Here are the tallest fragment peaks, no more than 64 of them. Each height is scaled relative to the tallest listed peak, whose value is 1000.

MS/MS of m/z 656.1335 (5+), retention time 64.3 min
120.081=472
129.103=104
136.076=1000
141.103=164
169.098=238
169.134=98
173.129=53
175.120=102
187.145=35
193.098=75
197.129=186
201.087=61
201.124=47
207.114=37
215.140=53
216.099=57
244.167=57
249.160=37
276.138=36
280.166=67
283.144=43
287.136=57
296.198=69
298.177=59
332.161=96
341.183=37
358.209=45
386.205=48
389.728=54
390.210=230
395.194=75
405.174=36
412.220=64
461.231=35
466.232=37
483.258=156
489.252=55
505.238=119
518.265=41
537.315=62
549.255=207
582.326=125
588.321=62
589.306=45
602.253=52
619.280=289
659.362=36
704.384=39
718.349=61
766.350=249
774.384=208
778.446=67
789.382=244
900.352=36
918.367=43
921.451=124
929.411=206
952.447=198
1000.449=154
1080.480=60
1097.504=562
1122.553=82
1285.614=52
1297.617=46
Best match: M(ox)KEIAEAYLGYPVTNAVITVPAYFNDSQR [0.99]
Modified residues: oxidation on M1
Calculated monoisotopic mass: 3275.6173 Da
Precursor error: +4.2 ppm
Share of listed intensity explained: 82%
Cleavages seen: 17 of 28
Protein match: Heat shock 70 kDa protein 1A (HSPA1A, P0DMV8)
Protein's organism: Homo sapiens
Neutral mass: 3275.631 Da
Order not fixed by the main ion series: M1-K2, E3-I4, L9-G10, P12-I18, T19-V20, S27-Q28
Marked peaks:
120.081=472 imm F
129.103=104 ?
136.076=1000 imm Y
141.103=164 internal PA-CO
169.098=238 internal PA
169.134=98 internal PV-CO
173.129=53 internal VT-CO
175.120=102 y1+
187.145=35 internal IT-CO
193.098=75 ?
197.129=186 internal PV
201.087=61 internal AE
201.124=47 internal VT
207.114=37 ?
215.140=53 internal IT
216.099=57 internal TN
244.167=57 ?
249.160=37 ?
276.138=36 b2+
280.166=67 internal PVT-H2O
283.144=43 ?
287.136=57 internal TNA
296.198=69 ?
298.177=59 internal PVT
332.161=96 internal PAY
341.183=37 b3-CH4SO+
358.209=45 ?
386.205=48 internal VTNA
389.728=54 ?
390.210=230 y3+
395.194=75 b7++
405.174=36 ?
412.220=64 internal PVTN
461.231=35 ?
466.232=37 ?
483.258=156 internal PVTNA
489.252=55 ?
505.238=119 y4+
518.265=41 b4+
537.315=62 ?
549.255=207 y9++
582.326=125 internal PVTNAV
588.321=62 ?
589.306=45 b5+
602.253=52 y5-NH3+
619.280=289 y5+
659.362=36 ?
704.384=39 ?
718.349=61 b6+
766.350=249 y6+
774.384=208 ?
778.446=67 ?
789.382=244 b7+
900.352=36 ?
918.367=43 ?
921.451=124 ?
929.411=206 y7+
952.447=198 b8+
1000.449=154 y8+
1080.480=60 y9-NH3+
1097.504=562 y9+
1122.553=82 b10+
1285.614=52 b11+
1297.617=46 y11+

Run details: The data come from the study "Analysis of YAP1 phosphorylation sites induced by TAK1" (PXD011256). Organism: Homo sapiens. Recorded for this sample: strain: HEK293T; material: cells; genotype: Flag-YAP with HA-TAK1 overexpression; extract: anti-Flag immunoprecipitate (YAP). Digestion of the proteins employed trypsin. Precursors were fragmented using HCD; instrument: LTQ Orbitrap Elite.